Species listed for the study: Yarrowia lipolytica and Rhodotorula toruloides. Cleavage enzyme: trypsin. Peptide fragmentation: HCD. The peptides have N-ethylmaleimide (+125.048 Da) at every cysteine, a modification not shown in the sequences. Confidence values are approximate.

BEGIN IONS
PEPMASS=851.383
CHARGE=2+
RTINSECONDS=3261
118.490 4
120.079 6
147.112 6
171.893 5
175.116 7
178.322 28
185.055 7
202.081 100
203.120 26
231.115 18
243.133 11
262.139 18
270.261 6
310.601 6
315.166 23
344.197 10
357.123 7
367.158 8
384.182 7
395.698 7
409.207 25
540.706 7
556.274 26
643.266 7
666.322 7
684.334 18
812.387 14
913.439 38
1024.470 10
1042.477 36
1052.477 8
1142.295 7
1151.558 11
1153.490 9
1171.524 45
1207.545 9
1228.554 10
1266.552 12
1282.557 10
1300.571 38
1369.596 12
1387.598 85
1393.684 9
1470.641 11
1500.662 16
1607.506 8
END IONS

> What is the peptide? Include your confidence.
1) SNLSEEETQQFFDK | near certain, 99%

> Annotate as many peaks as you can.
202.081 [b2], 1387.598 [y11], 1171.524 [y9], 1300.571 [y10], 913.439 [y7], 1042.477 [y8], 556.274 [y4], 409.207 [y3], 315.166 [b3], 262.139 [y2], 684.334 [y5], 1500.662 [y12], 812.387 [y6], 1369.596 [y11-H2O], 1282.557 [y10-H2O], 1024.470 [y8-H2O], 384.182 [b4-H2O], 666.322 [y5-H2O], 185.055 [b2-NH3], 147.112 [y1], 120.079 [imm(F)]